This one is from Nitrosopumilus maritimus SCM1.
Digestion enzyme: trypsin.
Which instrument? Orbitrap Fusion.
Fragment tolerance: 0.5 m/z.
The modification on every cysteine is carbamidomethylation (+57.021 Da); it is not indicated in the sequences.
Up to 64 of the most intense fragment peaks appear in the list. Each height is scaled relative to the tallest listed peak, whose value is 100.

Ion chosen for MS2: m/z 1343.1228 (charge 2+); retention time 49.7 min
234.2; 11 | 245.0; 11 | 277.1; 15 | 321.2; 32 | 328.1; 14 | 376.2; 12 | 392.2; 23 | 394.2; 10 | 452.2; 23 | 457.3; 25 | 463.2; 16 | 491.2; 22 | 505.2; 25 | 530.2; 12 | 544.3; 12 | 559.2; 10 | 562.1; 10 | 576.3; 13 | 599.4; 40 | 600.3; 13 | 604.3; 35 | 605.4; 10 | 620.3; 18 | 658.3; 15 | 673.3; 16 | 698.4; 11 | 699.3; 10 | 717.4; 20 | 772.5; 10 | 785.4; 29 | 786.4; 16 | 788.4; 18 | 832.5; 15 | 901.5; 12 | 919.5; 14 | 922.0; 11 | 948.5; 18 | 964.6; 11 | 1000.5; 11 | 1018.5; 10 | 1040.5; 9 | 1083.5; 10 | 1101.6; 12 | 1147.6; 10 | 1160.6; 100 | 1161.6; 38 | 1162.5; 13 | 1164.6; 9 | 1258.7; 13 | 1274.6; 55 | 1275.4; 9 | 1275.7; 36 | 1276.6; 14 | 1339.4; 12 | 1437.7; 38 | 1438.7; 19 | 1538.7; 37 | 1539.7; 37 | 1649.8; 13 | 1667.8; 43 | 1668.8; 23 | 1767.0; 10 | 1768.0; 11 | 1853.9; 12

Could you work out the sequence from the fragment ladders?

The precursor is at m/z 1343.1228, its charge is 2+, and its neutral mass is 2684.231 Da.

y-ion ladder, read starting at the C-terminus, from H2O plus a proton (19.018):
y2 234.2: +215.2 = possibly K/Q + S, or N + T (order not shown)
y3 321.2: +87.0 = S
y4 452.2: +131.0 = M
y5 599.4: +147.2 = F
y6 698.4: +99.0 = V
y7 785.4: +87.0 = S
y8 948.5: +163.1 = Y
y10 1160.6: +212.1 = possibly D + P, or L/I + V (order not shown)
y11 1274.6: +114.0 = N
y12 1437.7: +163.1 = Y
y13 1538.7: +101.0 = T
y14 1667.8: +129.1 = E
y15 1767.0: +99.2 = V
y16 1853.9: +86.9 = S
Beyond the last y ion, up to the whole peptide (MH+): 831.3 = a stretch of undetermined residues

b series, reading in from the N-terminus, initial value a proton (1.007):
b ion 328.1: +327.1 = a stretch of undetermined residues
b ion 457.3: +129.2 = E
b ion 604.3: +147.0 = F
b ion 717.4: +113.1 = L/I
b ion 832.5: +115.1 = D
b ion 919.5: +87.0 = S
b ion 1018.5: +99.0 = V
b ion 1147.6: +129.1 = E

So far the sequence reads <gap 327.1>EFLDSVETYN<gap 212.1>YSVFMS<gap 215.2>, with masses in place of the unread parts. Each L may be isoleucine.

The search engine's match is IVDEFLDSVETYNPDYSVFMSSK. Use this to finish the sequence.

IVD accounts for the 327.1 gap (calc. 327.179).
PD accounts for the 212.1 gap (calc. 212.080).
SK accounts for the 215.2 gap (calc. 215.127).
Calculated mass 2684.220 Da; observed 2684.231 Da.

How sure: 0.99
Labelled peaks: y2 at 234.2; y3 at 321.2; b3 at 328.1; y4 at 452.2; b4 at 457.3; a5 at 576.3; y5 at 599.4; y5 M+1 at 600.3; b5 at 604.3; b5 M+1 at 605.4; y6 at 698.4; b6 at 717.4; y7 at 785.4; y7 M+1 at 786.4; b7 at 832.5; b8-18 at 901.5; b8 at 919.5; y8 at 948.5; b9-18 at 1000.5; b9 at 1018.5; b10 at 1147.6; y10 at 1160.6; y10 M+1 at 1161.6; y11 at 1274.6; y12 at 1437.7; y12 M+1 at 1438.7; y13 at 1538.7; y13 M+1 at 1539.7; y14-18 at 1649.8; y14 at 1667.8; y14 M+1 at 1668.8; y15 at 1767.0; y15 M+1 at 1768.0; y16 at 1853.9